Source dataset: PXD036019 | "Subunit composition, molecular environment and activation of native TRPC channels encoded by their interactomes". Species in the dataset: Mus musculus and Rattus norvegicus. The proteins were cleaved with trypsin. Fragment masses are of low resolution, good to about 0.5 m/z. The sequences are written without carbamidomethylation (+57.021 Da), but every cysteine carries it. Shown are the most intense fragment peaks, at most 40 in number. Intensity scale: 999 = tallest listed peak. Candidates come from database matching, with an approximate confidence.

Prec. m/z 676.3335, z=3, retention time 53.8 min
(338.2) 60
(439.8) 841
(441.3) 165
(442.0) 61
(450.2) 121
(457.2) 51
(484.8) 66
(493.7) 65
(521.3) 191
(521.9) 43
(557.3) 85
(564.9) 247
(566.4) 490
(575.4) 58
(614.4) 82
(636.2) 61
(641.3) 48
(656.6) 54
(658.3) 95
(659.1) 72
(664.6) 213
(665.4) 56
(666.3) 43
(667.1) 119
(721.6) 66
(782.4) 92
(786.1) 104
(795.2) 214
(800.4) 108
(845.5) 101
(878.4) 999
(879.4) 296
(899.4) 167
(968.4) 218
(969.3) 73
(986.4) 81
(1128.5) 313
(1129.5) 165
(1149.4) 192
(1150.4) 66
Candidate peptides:
#1 VSGAAAQNTVSYPDNLTYR: near certain, 99%
Mods: none
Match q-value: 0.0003
Measured neutral mass: 2025.979 Da
Matched peaks: [(338.2, "y2"), (878.4, "y7"), (439.8, "y7(2+)"), (521.3, "y8(2+)"), (1128.5, "y9"), (564.9, "y9(2+)"), (614.4, "y10(2+)"), (664.6, "y11(2+)"), (457.2, "b6"), (800.4, "b9"), (899.4, "b10"), (450.2, "b10(2+)"), (986.4, "b11"), (493.7, "b11(2+)"), (1149.4, "b12"), (575.4, "b12(2+)"), (795.2, "b16(2+)"), (845.5, "b17(2+)"), (441.3, "b10-H2O(2+)"), (968.4, "b11-H2O"), (484.8, "b11-H2O(2+)"), (566.4, "b12-H2O(2+)"), (786.1, "y13(2+) or b16-H2O(2+)"), (879.4, "y7 iso1"), (969.3, "b11-H2O iso1"), (1129.5, "y9 iso1"), (1150.4, "b12 iso1")]